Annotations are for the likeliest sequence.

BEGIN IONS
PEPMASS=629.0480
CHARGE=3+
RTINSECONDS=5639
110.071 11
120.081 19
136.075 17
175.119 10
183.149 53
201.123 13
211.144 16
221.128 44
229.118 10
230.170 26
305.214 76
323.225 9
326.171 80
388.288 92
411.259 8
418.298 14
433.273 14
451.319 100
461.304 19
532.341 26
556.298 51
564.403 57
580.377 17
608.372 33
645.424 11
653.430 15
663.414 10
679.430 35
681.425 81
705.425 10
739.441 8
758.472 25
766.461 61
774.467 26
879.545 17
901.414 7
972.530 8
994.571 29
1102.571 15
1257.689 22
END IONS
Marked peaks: 451.32 -> y1 | 564.40 -> y2 | 679.43 -> y3 | 766.46 -> y4 | 879.55 -> y5 | 994.57 -> y6 | 681.43 -> b3 | 663.41 -> b3-H2O | 221.13 -> a2 | 653.43 -> a3 | 326.17 -> int. PID | 758.47 -> int. K[+304.2071]PID | 120.08 -> immonium F | 305.21 -> whole tag
Best hit: TFK[+304.2071]PIDLSDLK[+304.2071], probability 99%
Elemental formula: C75[13C]14H147N15[15N]4O24 | Intensity explained: 54% | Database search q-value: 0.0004 | Protein match: Mapk-regulated corepressor-interacting protein 1 (Mcrip1, Q3UGS4) | Location: 77-87

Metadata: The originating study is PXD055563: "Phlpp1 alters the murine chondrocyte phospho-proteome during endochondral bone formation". The biological source of the sample is Mus musculus. The sample: material: chondrocytes; extract: total protein (unenriched); fraction: 10. Protease used: trypsin. Instrument used: Orbitrap Fusion Lumos.